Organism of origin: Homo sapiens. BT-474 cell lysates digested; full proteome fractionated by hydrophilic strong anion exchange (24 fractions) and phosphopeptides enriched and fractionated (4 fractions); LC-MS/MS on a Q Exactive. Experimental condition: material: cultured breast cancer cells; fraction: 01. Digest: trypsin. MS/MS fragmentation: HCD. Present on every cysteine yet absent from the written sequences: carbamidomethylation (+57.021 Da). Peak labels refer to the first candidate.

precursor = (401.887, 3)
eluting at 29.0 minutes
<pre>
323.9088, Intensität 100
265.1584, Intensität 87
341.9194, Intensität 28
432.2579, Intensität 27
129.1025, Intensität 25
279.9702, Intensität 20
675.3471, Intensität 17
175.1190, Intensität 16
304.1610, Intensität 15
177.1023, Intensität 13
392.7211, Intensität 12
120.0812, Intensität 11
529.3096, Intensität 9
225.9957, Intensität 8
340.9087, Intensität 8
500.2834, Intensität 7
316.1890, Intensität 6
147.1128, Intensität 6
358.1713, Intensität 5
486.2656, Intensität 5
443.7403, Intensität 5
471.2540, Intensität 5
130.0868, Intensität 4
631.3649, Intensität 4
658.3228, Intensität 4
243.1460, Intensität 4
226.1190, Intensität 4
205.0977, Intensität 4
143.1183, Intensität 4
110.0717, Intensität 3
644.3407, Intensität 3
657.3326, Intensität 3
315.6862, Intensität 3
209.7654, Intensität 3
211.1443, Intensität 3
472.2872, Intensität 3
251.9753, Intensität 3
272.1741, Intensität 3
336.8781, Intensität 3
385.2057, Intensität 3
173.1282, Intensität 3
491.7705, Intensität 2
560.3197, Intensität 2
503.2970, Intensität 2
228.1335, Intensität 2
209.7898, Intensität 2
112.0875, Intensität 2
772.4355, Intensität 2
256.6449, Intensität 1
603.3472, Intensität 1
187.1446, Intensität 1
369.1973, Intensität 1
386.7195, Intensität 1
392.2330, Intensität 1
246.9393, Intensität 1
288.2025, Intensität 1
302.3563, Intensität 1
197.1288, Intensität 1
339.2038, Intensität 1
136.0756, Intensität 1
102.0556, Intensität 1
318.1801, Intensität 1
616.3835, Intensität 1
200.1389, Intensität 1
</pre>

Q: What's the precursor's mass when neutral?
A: By the relation M = (m/z − 1.00728) × 3, M is 1202.639 Da.

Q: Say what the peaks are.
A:
m/z 175.1190: y(1) +R
m/z 304.1610: y(2) +E
m/z 432.2579: y(3) +K
m/z 529.3096: y(4) +P
m/z 265.1584: y(4)^2
m/z 644.3407: y(5) +D
m/z 772.4355: y(6) +K
m/z 386.7195: y(6)^2
m/z 443.7403: y(7)^2 +N
m/z 500.2834: y(8)^2 +L
m/z 205.0977: b(2) +GF
m/z 318.1801: b(3) +L
m/z 560.3197: b(5) +NK
m/z 675.3471: b(6) +D
m/z 256.6449: y(4)-NH3^2
m/z 491.7705: y(8)-NH3^2
m/z 657.3326: b(6)-H2O
m/z 658.3228: b(6)-NH3
m/z 177.1023: a(2)
m/z 200.1389: int. LN-CO
m/z 228.1335: int. LN
m/z 243.1460: int. NK
m/z 358.1713: int. NKD
m/z 471.2540: int. LNKD
m/z 503.2970: int. FLNK
m/z 102.0556: imm. E
m/z 112.0875: imm. R-NH3
m/z 120.0812: imm. F

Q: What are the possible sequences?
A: GFLNKDPKER 99%